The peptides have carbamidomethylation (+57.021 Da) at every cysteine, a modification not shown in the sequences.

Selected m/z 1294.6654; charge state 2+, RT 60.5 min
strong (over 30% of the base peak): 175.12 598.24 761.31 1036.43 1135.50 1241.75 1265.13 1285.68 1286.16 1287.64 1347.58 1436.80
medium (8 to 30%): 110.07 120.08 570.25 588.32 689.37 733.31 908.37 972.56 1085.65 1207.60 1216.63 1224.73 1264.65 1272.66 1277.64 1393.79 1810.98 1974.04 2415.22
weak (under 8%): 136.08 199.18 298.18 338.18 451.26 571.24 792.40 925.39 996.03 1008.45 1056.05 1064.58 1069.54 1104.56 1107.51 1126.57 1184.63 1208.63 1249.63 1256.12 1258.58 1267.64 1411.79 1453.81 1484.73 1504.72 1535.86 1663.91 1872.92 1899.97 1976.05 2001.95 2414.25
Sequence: [-17.0265]-QAMFHYFQVPDRLGILTHLYR 99%
Modified residues: cyclisation to pyroglutamate on the N-terminus; Elemental formula: C122H178N32O29S; Monoisotopic mass: 2587.3158 Da; Error: +0.2 ppm; Matched intensity: 75%; Bond coverage: 14 of 20; Protein match: N-acetyl-D-glucosamine kinase (NAGK, Q9UJ70); Organism: Homo sapiens
Interpreted peaks: y(1) at 175.12; y(2) at 338.18; y(3) at 451.26; y(4) at 588.32; y(5) at 689.37; y(8) at 972.56; y(9) at 1085.65; y(10) at 1241.75; y(12) at 1453.81; y(16)²⁺ at 996.03; y(17)²⁺ at 1064.58; b(5) at 598.24; b(6) at 761.31; b(7) at 908.37; b(8) at 1036.43; b(9) at 1135.50; b(11) at 1347.58; b(16) at 1899.97; b(18)²⁺ at 1069.54; b(20)²⁺ at 1207.60; y(10)-NH3 at 1224.73; y(12)-NH3 at 1436.80; y(13)-NH3 at 1535.86; y(14)-NH3 at 1663.91; y(15)-NH3 at 1810.98; y(16)-NH3 at 1974.04; y(17)-NH3²⁺ at 1056.05; a(5) at 570.25; a(6) at 733.31; a(9) at 1107.51; precursor-H2O²⁺ at 1285.68; precursor-NH3²⁺ at 1286.16; H immonium at 110.07; F immonium at 120.08; Y immonium at 136.08

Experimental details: The sample material stems from Homo sapiens. Protease for the digest: trypsin. The experiment used HCD for fragmentation.